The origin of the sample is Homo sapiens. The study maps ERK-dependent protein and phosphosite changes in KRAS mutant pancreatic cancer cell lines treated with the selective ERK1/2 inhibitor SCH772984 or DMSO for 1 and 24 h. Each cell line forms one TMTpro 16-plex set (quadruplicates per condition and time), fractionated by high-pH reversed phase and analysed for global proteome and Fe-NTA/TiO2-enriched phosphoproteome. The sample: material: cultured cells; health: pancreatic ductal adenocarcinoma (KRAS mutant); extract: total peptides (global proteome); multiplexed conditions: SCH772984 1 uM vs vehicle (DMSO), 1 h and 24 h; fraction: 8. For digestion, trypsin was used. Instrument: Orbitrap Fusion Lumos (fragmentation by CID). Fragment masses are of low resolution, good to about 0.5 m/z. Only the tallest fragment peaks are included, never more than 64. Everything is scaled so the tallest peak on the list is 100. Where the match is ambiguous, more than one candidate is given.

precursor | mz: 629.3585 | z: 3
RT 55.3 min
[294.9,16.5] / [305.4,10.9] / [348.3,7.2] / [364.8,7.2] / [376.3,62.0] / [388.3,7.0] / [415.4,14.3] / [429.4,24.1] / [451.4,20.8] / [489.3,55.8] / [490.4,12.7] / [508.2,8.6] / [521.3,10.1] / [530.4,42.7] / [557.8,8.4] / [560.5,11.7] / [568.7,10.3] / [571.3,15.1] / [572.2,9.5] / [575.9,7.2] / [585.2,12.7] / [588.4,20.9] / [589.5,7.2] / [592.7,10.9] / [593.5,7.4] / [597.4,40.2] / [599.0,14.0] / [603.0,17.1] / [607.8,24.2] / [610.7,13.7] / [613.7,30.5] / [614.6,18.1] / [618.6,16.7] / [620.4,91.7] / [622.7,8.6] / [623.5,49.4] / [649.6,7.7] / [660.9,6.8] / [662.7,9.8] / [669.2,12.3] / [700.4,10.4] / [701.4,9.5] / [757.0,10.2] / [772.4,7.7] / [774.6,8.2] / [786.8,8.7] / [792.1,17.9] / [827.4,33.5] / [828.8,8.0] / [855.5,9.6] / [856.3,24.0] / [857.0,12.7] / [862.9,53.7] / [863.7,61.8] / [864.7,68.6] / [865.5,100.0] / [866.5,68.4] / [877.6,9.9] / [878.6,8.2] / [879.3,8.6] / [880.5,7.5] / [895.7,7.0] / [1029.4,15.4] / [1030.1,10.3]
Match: [TMTpro]-GPLREPC[Carbamidomethyl]ALTLAQR
Confidence: 99%
Molecular formula: C75[13C]7H141N23[15N]2O23S | Calculated mass: 1885.0528 Da | Backbone bonds with an ion: 7 of 13 | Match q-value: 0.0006 | Protein: Inositol polyphosphate 5-phosphatase OCRL (OCRL, Q01968) | Location: 22-35 | Organism: Homo sapiens | Residues whose order the peaks leave open: G1-R4, P6-C7, A12-R14
Fragment annotation: 623.5 (p-18(3+)), 429.4 (b5(2+)), 588.4 (y5), 294.9 (y5(2+)), 1029.4 (y9), 700.4 (b10(2+)), 757.0 (b11(2+)), 557.8 (b7(2+)), 772.4 (y7), 593.5 (b8(2+)), 589.5 (y5 isotope), 364.8 (b4(2+))